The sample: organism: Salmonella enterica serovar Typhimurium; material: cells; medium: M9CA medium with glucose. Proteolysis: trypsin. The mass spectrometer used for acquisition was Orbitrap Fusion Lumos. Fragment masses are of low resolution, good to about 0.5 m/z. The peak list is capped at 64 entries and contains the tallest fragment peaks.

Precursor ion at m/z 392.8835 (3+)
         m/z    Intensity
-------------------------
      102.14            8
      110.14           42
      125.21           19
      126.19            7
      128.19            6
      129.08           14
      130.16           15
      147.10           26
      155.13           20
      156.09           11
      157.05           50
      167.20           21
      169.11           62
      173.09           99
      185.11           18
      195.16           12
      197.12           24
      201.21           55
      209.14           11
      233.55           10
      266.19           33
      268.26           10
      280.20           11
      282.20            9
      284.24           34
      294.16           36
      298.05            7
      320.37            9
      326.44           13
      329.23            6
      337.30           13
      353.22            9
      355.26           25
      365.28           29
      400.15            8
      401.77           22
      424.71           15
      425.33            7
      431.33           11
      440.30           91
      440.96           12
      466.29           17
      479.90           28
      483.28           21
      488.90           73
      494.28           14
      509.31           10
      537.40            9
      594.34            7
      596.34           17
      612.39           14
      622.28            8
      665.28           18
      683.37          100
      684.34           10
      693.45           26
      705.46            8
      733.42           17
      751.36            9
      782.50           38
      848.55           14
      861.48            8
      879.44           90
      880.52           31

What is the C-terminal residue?
Lysine (K)

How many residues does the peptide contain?
The peptide has 11 residues.

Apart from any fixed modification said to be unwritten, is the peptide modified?
No, none to report.

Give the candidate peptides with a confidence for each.
LSPPVAEQAHK (prob. 99%)

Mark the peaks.
110.14: imm H
130.16: y1-NH3
147.10: y1
173.09: a2
201.21: b2
266.19: y2-H2O
280.20: b3-H2O
284.24: y2
294.16: y8(3+)
355.26: y3
440.30: y8(2+)
466.29: y4-NH3
479.90: y9-H2O(2+)
483.28: y4
488.90: y9(2+)
494.28: b5
594.34: y5-H2O
612.39: y5
683.37: y6
684.34: y6 isotope
782.50: y7
861.48: y8-H2O
879.44: y8
880.52: y8 isotope

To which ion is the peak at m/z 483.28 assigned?
mz=483.28; ion=y4; description=the last 4 residues (QAHK), charge 1+

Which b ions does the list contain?
b2 and b5.